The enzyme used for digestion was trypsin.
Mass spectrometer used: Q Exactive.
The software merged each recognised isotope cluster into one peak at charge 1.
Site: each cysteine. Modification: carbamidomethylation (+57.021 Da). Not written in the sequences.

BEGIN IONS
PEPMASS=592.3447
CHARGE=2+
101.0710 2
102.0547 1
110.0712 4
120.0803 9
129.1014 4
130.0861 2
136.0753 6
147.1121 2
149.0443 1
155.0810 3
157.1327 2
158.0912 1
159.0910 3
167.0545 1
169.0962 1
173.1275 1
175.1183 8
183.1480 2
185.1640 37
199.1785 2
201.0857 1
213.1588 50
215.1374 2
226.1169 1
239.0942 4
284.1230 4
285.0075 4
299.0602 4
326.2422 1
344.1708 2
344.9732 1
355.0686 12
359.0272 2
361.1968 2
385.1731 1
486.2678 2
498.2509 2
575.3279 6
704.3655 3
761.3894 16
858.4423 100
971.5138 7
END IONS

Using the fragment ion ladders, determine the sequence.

The precursor has m/z 592.3447 and charge 2+, which gives a neutral mass of 1182.675 Da.

In the y series, reading runs from the C-terminus and begins at water plus a proton (19.018):
y1 175.1183: +156.1005 = R
y2 361.1968: +186.0785 = W
y4 575.3279: +214.1311 = a gap (could be L/I + T, in either order)
y5 704.3655: +129.0376 = E
y6 761.3894: +57.0239 = G
y7 858.4423: +97.0529 = P
From the end of the y ladder to the whole peptide (MH+): 325.24 = an unassigned stretch

b series from the N-terminal end, starting value H+ (1.007):
b2 213.1588: +212.1515 = a gap (could be L/I + V, in either order)
b3 326.2422: +113.0834 = L/I

The steps fix <gap 212.1515>LPGE<gap 214.1311>WR, where a mass stands for residues that they leave open. Leu and Ile weigh the same, so both are written L.

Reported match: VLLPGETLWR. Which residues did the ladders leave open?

The gap of 212.1515 is VL, calculated 212.152.
The gap of 214.1311 is TL, calculated 214.132.
Its calculated mass is 1182.676 Da, and the precursor gives 1182.675.

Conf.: 0.99
Fragment ions:
- y1, 175.1183
- y2, 361.1968
- y4, 575.3279
- y5, 704.3655
- y6, 761.3894
- y7, 858.4423
- y8++, 486.2678
- b2, 213.1588
- b3, 326.2422
- y1-NH3, 158.0912
- y2-NH3, 344.1708
- a2, 185.1640
- internal-PG, 155.0810
- internal-TL, 215.1374
- internal-PGE, 284.1230
- internal-PGET, 385.1731
- internal-PGETL, 498.2509
- immonium E, 102.0547
- immonium W, 159.0910